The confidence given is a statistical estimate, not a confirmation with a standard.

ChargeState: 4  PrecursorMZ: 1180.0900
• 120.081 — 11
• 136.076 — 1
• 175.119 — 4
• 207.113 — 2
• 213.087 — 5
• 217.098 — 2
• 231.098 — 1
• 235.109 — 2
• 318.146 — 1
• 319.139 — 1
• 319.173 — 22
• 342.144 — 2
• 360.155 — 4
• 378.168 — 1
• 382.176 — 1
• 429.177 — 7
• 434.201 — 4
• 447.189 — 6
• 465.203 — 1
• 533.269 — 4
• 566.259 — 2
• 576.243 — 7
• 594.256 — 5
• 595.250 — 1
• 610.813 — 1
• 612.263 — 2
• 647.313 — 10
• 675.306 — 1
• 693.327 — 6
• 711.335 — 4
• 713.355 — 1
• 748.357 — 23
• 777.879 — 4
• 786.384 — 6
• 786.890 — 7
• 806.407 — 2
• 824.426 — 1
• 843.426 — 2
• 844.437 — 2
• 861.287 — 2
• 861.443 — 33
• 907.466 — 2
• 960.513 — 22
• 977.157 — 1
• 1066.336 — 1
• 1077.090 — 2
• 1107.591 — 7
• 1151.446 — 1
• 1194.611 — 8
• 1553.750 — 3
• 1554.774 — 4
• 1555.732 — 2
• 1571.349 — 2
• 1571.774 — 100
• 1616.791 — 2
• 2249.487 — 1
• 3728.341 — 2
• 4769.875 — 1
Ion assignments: 175.12 -> y1 +R | 319.17 -> y3 +GS | 434.20 -> y4 +D | 533.27 -> y5 +V | 647.31 -> y6 +N | 748.36 -> y7 +T | 861.44 -> y8 +L | 960.51 -> y9 +V | 1107.59 -> y10 +F | 1194.61 -> y11 +S | 1571.77 -> y14 +ETF | 786.38 -> y14^2 | 843.43 -> y8-H2O | 713.36 -> y13-NH3^2 | 1553.75 -> y14-H2O | 777.88 -> y14-NH3^2 | 207.11 -> int(FS-CO) | 213.09 -> int(PD) | 217.10 -> int(FS-H2O) | 231.10 -> int(TE) | 235.11 -> int(FS) | 360.16 -> int(FPD) | 378.17 -> int(ETF) | 382.18 -> int(FSF) | 120.08 -> F immonium | 136.08 -> Y immonium | 786.89 -> y14^2 M+1
Putative IDs: {"[+42.0106]-ERLLKAIPLFC[+57.0215]FPDGNEWASLTEYPRETFSFVLTNVDGSR": 0.85}
Modifications: acetylation on the N-terminus and carbamidomethylation on C11
Intensity explained: 79%
Bond coverage: 11 of 39
Protein: DENN domain-containing protein 2D (DENND2D, Q9H6A0)
Measured neutral mass: 4716.331 Da

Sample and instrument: The sample was obtained from Homo sapiens. Precursors were fragmented using HCD.